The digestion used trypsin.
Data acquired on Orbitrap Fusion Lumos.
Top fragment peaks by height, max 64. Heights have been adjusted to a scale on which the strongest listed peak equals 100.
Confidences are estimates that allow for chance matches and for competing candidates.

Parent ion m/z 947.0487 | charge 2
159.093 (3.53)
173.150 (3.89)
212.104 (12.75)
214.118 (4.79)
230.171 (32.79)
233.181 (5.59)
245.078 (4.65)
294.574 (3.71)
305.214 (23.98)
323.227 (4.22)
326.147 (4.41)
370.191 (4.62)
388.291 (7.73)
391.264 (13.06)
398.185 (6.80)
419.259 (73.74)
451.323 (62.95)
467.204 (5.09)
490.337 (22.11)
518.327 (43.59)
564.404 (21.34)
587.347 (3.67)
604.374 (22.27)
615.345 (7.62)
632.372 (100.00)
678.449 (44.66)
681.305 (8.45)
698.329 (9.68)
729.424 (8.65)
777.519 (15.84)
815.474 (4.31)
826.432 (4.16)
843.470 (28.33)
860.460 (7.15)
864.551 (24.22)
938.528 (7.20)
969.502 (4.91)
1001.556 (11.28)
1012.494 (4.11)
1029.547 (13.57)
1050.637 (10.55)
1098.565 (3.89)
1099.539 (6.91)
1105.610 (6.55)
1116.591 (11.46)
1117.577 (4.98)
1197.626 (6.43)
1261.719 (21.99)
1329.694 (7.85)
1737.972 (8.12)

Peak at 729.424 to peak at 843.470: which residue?
It works out to 114.046, which fits asparagine (N) (residue mass 114.043).

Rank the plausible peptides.
(tmtpro)-NVNPNWSVNIK(tmtpro) (99%)

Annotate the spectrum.
immonium W (159.093), internal NP (212.104), internal VN (214.118), cleaved tag (305.214), internal NPN (326.147), a1+ (391.264), internal PNW (398.185), b1+ (419.259), y1+ (451.323), a2+ (490.337), b2+ (518.327), y2+ (564.404), a3+ (604.374), b3-NH3+ (615.345), b3+ (632.372), y3+ (678.449), internal PNWSVN (698.329), b4+ (729.424), y4+ (777.519), a5+ (815.474), b5-NH3+ (826.432), b5+ (843.470), y5+ (864.551), precursor-NH3++ (938.528), a6+ (1001.556), b6+ (1029.547), y6+ (1050.637), b7-H2O+ (1098.565), b7+ (1116.591), y8+ (1261.719), b9+ (1329.694)

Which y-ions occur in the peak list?
y1, y2, y3, y4, y5, y6 and y8.